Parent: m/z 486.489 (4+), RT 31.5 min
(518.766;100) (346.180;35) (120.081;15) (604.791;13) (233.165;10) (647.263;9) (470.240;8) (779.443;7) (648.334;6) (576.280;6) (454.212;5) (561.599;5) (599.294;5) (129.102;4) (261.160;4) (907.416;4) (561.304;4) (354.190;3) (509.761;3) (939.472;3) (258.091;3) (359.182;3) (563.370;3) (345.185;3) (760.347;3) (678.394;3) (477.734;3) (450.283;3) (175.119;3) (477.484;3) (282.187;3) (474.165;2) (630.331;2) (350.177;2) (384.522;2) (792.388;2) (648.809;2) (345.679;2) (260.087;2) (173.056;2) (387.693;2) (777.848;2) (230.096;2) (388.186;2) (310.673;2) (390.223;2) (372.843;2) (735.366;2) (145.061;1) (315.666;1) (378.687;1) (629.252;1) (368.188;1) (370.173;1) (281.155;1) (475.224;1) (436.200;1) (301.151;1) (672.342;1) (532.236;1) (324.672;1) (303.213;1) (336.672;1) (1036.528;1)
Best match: FLKGDSSGDPC[Carbamidomethyl]TDLFKR - firm, 99%
Formula: C84H131N23O28S
Calculated monoisotopic mass: 1941.9255 Da
Matched intensity: 86%
Stretches of unproven order: G4-D5
Fragment ions: 518.766 y8 2+, 346.180 y8 3+, 120.081 imm. F, 604.791 y10 2+, 233.165 a2, 470.240 y7 2+, 779.443 y6, 648.334 b6, 576.280 y9 2+, 454.212 b9 2+, 561.599 y15 3+, 599.294 y16 3+, 261.160 b2, 907.416 b9, 561.304 b5, 509.761 y8-H2O 2+, 939.472 y7, 258.091 internal-PC[Carbamidomethyl], 359.182 b7-H2O 2+, 563.370 y4, 678.394 y5, 450.283 y3, 175.119 y1, 282.187 y4 2+, 474.165 internal-DPC[Carbamidomethyl]T, 630.331 b6-H2O, 384.522 y9 3+, 792.388 b8, 260.087 internal-GDS, 173.056 internal-GD, 387.693 b8-H2O 2+, 777.848 y14 2+, 230.096 internal-PC[Carbamidomethyl]-CO, 388.186 b8-NH3 2+, 390.223 y6 2+, 735.366 b7, 145.061 internal-SG, 315.666 b6-H2O 2+, 368.188 b7 2+, 281.155 b5 2+, 301.151 internal-KGD, 324.672 b6 2+, 303.213 y2, 1036.528 y8

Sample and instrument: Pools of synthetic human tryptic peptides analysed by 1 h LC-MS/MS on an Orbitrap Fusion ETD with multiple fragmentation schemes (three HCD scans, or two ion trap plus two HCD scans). Sample conditions: run type: standard. The experiment used HCD for fragmentation. The peptides are synthetic standards.